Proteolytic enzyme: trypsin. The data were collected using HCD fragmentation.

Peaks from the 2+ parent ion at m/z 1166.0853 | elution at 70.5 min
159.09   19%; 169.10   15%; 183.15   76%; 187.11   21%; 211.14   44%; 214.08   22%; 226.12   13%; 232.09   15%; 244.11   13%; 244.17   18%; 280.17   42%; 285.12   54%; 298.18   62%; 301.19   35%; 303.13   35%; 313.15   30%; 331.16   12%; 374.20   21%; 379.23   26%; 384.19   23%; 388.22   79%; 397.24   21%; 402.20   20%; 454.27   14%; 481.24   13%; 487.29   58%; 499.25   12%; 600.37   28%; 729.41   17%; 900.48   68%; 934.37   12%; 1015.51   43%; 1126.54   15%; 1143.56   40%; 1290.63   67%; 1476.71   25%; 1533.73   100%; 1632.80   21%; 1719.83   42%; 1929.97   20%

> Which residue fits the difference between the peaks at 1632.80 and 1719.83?
The difference is 87.03, which corresponds to serine (S), residue mass 87.03.

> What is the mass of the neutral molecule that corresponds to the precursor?
It is 2330.156 Da, since (m/z − 1.00728) × 2 gives that value.

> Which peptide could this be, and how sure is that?
VSGSAPISVGWFQDGNEIVSGPK, 99%

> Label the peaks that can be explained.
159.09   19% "immonium W"; 169.10   15% "b2-H2O"; 183.15   76% "internal-PI-CO"; 187.11   21% "b2"; 211.14   44% "internal-PI"; 214.08   22% "internal-SGS-H2O"; 226.12   13% "b3-H2O"; 232.09   15% "internal-SGS"; 244.11   13% "internal-GW"; 244.17   18% "y2"; 280.17   42% "internal-PIS-H2O"; 285.12   54% "none"; 298.18   62% "internal-PIS"; 301.19   35% "y3"; 303.13   35% "internal-SGSA"; 313.15   30% "b4-H2O"; 331.16   12% "b4"; 374.20   21% "a5"; 379.23   26% "none"; 384.19   23% "b5-H2O"; 388.22   79% "y4"; 397.24   21% "internal-PISV"; 402.20   20% "b5"; 454.27   14% "internal-PISVG"; 481.24   13% "b6-H2O"; 487.29   58% "y5"; 499.25   12% "b6"; 600.37   28% "y6"; 729.41   17% "y7"; 900.48   68% "y9"; 934.37   12% "none"; 1015.51   43% "y10"; 1126.54   15% "y11-NH3"; 1143.56   40% "y11"; 1290.63   67% "y12"; 1476.71   25% "y13"; 1533.73   100% "y14"; 1632.80   21% "y15"; 1719.83   42% "y16"; 1929.97   20% "y18"